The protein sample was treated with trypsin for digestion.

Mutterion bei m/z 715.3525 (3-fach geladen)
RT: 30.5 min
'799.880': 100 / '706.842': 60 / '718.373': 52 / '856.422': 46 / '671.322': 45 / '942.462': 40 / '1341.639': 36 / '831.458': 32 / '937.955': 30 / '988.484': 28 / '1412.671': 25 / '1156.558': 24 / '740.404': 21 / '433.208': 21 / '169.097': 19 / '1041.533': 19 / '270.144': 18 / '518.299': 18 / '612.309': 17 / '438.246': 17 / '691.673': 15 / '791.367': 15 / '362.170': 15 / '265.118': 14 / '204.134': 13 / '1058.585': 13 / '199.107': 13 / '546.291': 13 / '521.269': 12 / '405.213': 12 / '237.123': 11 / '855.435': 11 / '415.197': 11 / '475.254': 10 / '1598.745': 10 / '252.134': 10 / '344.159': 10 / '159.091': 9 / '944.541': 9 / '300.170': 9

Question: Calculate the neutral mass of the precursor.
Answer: Evaluating 3 × (m/z − 1.00728) gives 2143.036 Da.

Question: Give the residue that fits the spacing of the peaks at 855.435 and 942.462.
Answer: The spacing comes out at 87.027. That corresponds to serine (S), residue mass 87.032.

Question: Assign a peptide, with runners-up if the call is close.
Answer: {"APTYIWAGQDVSDKSSPHGK": "almost certain, 99%"}

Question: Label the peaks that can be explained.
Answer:
y2+: 204.13
y4+: 438.25
y6+: 612.31
y7+: 740.40
y8+: 855.44
y9+: 942.46
y10+: 1041.53
y10++: 521.27
y11+: 1156.56
y13+: 1341.64
y13++: 671.32
y14+: 1412.67
y14++: 706.84
y15+: 1598.75
y15++: 799.88
y16++: 856.42
y17++: 937.96
y19+++: 691.67
b2+: 169.10
b3+: 270.14
b4+: 433.21
b5+: 546.29
b9+: 988.48
y15-NH3++: 791.37
b3-H2O+: 252.13
b4-H2O+: 415.20
a4+: 405.21
a5+: 518.30
internal PT: 199.11
internal TY-CO: 237.12
internal TY: 265.12
internal IW: 300.17
internal PTY-H2O: 344.16
internal PTY: 362.17
internal PTYI: 475.25
imm W: 159.09
Looks chimeric with: TAAQNIIPSSTGAAK, charge 2, m/z 715.38; its peaks: y8+ 718.37, y9+ 831.46, y10+ 944.54, y11+ 1058.59